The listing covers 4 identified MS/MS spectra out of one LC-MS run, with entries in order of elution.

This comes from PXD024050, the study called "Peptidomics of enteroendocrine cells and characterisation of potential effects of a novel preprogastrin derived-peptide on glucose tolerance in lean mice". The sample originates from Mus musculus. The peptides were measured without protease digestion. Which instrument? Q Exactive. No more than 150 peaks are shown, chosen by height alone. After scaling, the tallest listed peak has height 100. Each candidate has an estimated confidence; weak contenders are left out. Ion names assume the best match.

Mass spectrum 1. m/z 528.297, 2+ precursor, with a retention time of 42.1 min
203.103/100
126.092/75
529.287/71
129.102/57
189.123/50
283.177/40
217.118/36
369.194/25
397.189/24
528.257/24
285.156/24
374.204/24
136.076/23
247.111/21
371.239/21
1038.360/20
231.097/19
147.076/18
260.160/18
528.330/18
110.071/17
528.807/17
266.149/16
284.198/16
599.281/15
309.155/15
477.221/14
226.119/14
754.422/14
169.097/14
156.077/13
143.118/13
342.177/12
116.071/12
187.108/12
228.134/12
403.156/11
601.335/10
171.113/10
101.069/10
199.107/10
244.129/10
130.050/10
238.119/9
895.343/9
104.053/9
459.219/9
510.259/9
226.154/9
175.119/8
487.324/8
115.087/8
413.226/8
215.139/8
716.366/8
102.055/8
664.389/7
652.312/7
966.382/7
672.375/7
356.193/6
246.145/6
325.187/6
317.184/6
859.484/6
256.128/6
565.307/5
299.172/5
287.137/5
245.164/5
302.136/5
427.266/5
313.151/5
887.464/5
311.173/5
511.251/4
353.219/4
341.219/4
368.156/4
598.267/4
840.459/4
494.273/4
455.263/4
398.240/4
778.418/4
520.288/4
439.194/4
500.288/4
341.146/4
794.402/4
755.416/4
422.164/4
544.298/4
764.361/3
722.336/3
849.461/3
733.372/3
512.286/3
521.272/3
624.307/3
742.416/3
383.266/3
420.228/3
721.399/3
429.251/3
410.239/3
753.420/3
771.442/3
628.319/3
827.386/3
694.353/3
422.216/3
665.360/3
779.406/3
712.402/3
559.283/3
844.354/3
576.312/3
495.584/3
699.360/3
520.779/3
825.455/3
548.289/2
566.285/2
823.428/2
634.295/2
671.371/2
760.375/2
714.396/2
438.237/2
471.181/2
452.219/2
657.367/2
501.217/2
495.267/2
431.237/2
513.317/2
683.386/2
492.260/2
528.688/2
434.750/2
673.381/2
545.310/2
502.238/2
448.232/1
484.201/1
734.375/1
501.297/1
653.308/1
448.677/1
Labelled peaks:
ion	m/z
a2	143.118
b2	171.113
b3	228.134
y3	260.160
b4	285.156
y4-H2O	299.172
y4	317.184
y5	374.204
b5	398.240
a6	427.266
b6	455.263
b7-H2O	494.273
b7	512.286
y8	601.335
b9-H2O	664.389
b10-H2O	721.399
y10	771.442
b11-H2O	778.418
Best hit: LGGGLGGGLGGGLA
Estimated confidence: strong, 90%
Also possible: none found
Molecular formula: C45H78N14O15
Matched intensity: 11%
Bonds covered: 9 of 13
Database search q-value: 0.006
Stretches of unproven order: L1-G2, G8-L9, G12-A14

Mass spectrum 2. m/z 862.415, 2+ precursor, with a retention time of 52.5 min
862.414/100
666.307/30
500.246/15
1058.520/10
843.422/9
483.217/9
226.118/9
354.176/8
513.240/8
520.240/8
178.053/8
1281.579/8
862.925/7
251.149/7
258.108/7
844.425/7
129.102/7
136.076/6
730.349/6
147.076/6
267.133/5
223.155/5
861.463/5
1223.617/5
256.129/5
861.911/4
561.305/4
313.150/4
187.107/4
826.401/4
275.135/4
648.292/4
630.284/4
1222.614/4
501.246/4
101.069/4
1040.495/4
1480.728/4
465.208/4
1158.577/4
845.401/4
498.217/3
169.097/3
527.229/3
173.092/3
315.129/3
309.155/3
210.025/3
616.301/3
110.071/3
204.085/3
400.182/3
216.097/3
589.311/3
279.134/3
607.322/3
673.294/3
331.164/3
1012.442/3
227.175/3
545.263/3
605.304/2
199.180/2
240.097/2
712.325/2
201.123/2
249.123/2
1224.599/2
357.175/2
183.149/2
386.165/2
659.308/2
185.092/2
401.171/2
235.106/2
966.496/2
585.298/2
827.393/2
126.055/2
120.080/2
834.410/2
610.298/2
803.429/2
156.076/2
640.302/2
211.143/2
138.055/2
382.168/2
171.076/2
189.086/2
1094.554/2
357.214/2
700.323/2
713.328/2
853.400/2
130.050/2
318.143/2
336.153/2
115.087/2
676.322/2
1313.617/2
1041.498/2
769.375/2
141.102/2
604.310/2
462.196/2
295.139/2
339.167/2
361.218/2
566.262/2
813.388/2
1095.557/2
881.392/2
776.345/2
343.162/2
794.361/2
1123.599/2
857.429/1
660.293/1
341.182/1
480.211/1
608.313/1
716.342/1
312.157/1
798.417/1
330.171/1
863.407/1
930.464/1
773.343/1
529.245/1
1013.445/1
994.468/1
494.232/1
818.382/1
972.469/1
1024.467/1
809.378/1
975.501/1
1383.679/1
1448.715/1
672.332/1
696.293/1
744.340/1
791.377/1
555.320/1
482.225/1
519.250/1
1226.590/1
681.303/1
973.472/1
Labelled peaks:
ion	m/z
immonium Q	101.069
immonium F	120.080
internal-ASG	216.097
y2-H2O	249.123
internal-PAS	256.129
y2	267.133
internal-SQP-H2O	295.139
internal-SQP	313.150
y3-H2O	336.153
b4-NH3	400.182
y5-H2O	480.211
y5	498.217
b5	545.263
y7-H2O	648.292
b6	659.308
y7	666.307
b7	730.349
y8	794.361
b8-NH3	826.401
b8	843.422
b8 isotope	844.425
prec-H2O(2+)	853.400
prec(2+)	862.414
y9	881.392
b9	930.464
b10	1058.520
Best hit: SNSKQNAISQPASGSTF
Estimated confidence: strong, 90%
Also possible: none found
Molecular formula: C71H114N22O28
Matched intensity: 38%
Bonds covered: 8 of 16
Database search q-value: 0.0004
Stretches of unproven order: S1-Q5, P11-A12, S13-S15, T16-F17

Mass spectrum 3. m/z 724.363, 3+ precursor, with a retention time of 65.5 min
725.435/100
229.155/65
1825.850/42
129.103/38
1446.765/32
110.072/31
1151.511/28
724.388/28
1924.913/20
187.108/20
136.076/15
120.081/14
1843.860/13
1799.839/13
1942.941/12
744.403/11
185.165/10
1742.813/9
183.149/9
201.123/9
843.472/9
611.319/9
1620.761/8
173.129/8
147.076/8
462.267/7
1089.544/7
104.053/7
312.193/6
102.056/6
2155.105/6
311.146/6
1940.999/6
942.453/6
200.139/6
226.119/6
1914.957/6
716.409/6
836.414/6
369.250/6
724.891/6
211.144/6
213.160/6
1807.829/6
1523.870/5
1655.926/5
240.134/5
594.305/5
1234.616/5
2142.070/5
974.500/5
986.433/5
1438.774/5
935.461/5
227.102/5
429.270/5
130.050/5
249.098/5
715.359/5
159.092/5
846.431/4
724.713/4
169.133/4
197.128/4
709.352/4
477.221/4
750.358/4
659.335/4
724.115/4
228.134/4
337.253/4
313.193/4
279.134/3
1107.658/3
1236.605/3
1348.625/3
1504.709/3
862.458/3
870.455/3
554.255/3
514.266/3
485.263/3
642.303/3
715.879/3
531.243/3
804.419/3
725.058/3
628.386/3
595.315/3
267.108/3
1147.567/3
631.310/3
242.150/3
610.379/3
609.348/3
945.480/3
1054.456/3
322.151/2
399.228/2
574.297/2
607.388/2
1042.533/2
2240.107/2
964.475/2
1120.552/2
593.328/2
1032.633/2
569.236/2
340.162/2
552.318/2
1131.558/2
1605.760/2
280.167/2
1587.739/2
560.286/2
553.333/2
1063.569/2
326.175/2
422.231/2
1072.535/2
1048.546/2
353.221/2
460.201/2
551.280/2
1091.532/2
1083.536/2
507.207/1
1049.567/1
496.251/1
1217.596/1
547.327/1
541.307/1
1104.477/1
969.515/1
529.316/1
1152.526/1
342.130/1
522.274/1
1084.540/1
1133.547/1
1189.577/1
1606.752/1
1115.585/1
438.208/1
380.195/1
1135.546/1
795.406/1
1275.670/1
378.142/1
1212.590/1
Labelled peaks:
ion	m/z
immonium M	104.053
immonium H	110.072
y2-H2O	211.144
y2	229.155
b6-NH3(2+)	279.134
internal-THT-H2O	322.151
internal-THT	340.162
b9(2+)	422.231
y4	429.270
b6	574.297
b7	631.310
a8	716.409
b8	744.403
b9	843.472
b10	974.500
b11	1089.544
b14	1348.625
b16	1504.709
b17-H2O	1587.739
b17	1605.760
b17 isotope	1606.752
b18	1742.813
b19-H2O	1825.850
b19	1843.860
b20-H2O	1924.913
b20	1942.941
Best hit: ASGRTTGIVMDSGDGVTHTVPI
Estimated confidence: very strong, 98%
Also possible: none found
Molecular formula: C90H151N27O33S
Matched intensity: 28%
Bonds covered: 12 of 21
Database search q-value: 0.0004
Stretches of unproven order: A1-T6, S12-D14, G15-V16, P21-I22

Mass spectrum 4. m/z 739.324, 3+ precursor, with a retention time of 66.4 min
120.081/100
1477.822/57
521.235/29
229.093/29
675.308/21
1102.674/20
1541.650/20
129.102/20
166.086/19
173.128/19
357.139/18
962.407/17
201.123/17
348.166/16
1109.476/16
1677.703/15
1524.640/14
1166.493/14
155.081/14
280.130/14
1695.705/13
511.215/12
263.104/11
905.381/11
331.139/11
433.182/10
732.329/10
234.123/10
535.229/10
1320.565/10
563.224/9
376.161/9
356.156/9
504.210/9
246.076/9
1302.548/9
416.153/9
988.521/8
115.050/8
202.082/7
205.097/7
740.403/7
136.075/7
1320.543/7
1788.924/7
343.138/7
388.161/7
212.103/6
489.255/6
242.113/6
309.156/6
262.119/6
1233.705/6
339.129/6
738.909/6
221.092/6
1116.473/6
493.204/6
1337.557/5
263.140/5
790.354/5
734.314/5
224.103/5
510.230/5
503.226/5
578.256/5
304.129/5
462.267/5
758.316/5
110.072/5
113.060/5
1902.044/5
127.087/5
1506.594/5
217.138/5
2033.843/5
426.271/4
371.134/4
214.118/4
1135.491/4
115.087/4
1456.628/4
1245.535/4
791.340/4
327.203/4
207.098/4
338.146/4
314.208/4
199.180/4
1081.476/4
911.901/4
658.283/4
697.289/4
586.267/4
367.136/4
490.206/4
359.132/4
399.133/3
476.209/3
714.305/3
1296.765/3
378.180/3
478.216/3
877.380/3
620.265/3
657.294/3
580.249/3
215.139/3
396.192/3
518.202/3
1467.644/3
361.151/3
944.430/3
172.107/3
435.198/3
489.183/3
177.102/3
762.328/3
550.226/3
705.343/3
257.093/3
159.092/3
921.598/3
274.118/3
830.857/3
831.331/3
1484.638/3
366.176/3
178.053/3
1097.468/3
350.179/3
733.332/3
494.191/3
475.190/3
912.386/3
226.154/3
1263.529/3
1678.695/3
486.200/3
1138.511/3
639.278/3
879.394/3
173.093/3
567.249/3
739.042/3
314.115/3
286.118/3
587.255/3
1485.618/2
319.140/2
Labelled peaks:
ion	m/z
b2	115.050
immonium F	120.081
internal-GP-CO	127.087
internal-GP	155.081
y1	166.086
internal-FG-CO	177.102
internal-SN	202.082
internal-FG	205.097
internal-GPG	212.103
internal-PGS-H2O	224.103
b3	229.093
internal-PGS	242.113
y2-H2O	262.119
y2-NH3	263.104
y2	280.130
internal-GPGP	309.156
internal-GNF	319.140
a4	348.166
internal-PGSN	356.156
b4-NH3	359.132
b4	376.161
b5-NH3	416.153
b5	433.182
y5-H2O	503.226
y5-NH3	504.210
internal-PGPGSN	510.230
y5	521.235
b6-NH3	563.224
y6	578.256
b6	580.249
y7-H2O	657.294
y7-NH3	658.283
y7	675.308
y8	732.329
y8 isotope	733.332
b17-H2O(2+)	762.328
y17(2+)	790.354
y9	879.394
y20-H2O(2+)	911.901
y20-NH3(2+)	912.386
a12	1081.476
b12	1109.476
b13	1166.493
b15-NH3	1320.543
b15	1337.557
a16	1456.628
b16	1484.638
b17	1541.650
b19-H2O	1677.703
b19-H2O isotope	1678.695
b23-NH3	2033.843
Best hit: GGNFGFGDSRGGGGNFGPGPGSNF
Estimated confidence: very strong, 99%
Also possible: none found
Molecular formula: C96H130N30O32
Matched intensity: 47%
Bonds covered: 15 of 23
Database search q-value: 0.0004
Stretches of unproven order: D8-G12, G14-N15, P20-S22